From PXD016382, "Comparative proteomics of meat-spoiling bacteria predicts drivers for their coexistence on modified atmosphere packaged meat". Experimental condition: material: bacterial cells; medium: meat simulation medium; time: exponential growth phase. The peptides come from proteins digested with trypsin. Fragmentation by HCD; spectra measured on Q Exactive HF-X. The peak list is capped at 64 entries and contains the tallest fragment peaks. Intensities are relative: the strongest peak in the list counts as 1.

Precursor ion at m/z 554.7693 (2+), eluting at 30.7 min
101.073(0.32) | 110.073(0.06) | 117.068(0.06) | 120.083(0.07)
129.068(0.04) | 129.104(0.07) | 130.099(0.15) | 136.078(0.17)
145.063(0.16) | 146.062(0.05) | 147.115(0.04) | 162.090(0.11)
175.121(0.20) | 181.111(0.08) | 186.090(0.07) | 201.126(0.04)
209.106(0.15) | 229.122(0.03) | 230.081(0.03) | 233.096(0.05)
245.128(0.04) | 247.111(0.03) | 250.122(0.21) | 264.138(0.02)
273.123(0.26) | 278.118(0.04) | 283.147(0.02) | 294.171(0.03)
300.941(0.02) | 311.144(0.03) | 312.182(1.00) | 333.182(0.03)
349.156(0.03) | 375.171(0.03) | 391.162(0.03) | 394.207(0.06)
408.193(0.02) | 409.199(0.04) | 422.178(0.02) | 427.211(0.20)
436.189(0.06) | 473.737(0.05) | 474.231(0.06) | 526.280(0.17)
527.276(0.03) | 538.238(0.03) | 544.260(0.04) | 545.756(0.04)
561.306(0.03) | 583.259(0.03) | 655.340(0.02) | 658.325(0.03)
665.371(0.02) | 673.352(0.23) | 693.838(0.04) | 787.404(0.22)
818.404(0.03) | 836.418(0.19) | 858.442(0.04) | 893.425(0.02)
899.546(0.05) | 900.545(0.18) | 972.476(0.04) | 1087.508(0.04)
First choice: SGQYFVN[Deamidated]HR
ID confidence: 99%
PTMs: deamidation on N7
Chemical formula: C49H69N15O15
Monoisotopic mass: 1107.5098 Da
Mass error: +12.9 ppm
Intensity explained: 60%
Bond coverage: 7 of 8
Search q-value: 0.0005
Neutral mass: 1107.524 Da
Fragment matches: 175.121 = y1, 312.182 = y2, 427.211 = y3, 526.280 = y4, 673.352 = y5, 836.418 = y6, 145.063 = b2, 273.123 = b3, 436.189 = b4, 583.259 = b5, 294.171 = y2-H2O, 409.199 = y3-H2O, 474.231 = y7-NH3²⁺, 117.068 = a2, 245.128 = a3, 408.193 = a4, 186.090 = int GQ, 283.147 = int YF-CO, 311.144 = int YF, 349.156 = int GQY, 101.073 = immonium Q, 110.073 = immonium H, 120.083 = immonium F, 136.078 = immonium Y